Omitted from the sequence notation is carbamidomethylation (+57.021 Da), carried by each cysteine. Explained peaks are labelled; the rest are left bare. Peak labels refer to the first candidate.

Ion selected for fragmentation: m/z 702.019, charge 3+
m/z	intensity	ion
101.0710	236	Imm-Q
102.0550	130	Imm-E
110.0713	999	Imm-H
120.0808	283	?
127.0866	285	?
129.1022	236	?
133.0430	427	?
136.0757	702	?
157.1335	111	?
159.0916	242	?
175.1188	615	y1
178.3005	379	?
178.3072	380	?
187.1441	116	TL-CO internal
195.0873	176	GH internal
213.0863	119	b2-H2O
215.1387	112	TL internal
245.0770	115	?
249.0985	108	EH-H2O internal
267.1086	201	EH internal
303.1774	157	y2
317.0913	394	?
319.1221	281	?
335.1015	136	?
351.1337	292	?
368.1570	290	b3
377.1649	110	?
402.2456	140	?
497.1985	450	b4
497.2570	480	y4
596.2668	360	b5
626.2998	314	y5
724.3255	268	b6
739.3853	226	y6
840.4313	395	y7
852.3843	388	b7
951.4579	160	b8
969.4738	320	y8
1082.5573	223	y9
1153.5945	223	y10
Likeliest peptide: TEHEVQQVALETLEGHQR, 99%
Elemental formula: C88H142N28O32
Intensity explained: 61%
Cleavages seen: 14 of 17
Neutral mass: 2103.035 Da
Order not shown by the fragments: T1-H3, G15-H16

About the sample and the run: The origin of the sample is Scylla paramamosain. Protease used: trypsin. The peptide ions were fragmented by HCD; the mass spectrometer was Orbitrap Fusion Lumos.